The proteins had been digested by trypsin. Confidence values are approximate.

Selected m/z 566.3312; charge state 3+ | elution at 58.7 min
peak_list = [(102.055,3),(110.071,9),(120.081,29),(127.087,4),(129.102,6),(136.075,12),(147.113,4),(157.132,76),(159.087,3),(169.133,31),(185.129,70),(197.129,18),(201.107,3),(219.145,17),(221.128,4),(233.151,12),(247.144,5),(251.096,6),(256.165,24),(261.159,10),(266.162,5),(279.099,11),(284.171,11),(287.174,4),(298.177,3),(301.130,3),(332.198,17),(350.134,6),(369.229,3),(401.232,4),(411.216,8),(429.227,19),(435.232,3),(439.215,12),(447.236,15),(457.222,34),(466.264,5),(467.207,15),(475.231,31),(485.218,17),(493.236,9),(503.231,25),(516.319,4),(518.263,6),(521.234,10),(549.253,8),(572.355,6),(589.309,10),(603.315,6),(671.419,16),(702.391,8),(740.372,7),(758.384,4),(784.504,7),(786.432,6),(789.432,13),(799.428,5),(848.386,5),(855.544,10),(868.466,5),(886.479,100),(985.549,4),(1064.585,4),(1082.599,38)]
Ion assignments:
y1 +K: 147.113
y2 +H: 284.171
y3 +Y: 447.236
y5 +AA: 589.309
y6 +L: 702.391
y7 +S: 789.432
y8 +P: 886.479
y9 +V: 985.549
y10 +P: 1082.599
b2 +AL: 185.129
b3 +A: 256.165
b5 +IF: 516.319
y1-H2O: 129.102
y2-H2O: 266.162
y3-H2O: 429.227
y8-H2O: 868.466
y8-NH3 2+: 435.232
y10-H2O: 1064.585
a2: 157.132
int. VP-CO: 169.133
int. VP: 197.129
int. FV: 247.144
int. IF: 261.159
int. PSL: 298.177
int. YH: 301.130
int. AIF: 332.198
int. PSLAAY: 603.315
H immonium: 110.071
F immonium: 120.081
Y immonium: 136.075
Interpretation: ALAIFVPVPSLAAYHK
Probability correct: 0.99
Modifications: none
Chemical formula: C83H129N19O19
Calculated monoisotopic mass: 1695.9712 Da
Precursor error: +0.3 ppm
Bond coverage: 12 of 15
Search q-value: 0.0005
Measured neutral mass: 1695.972 Da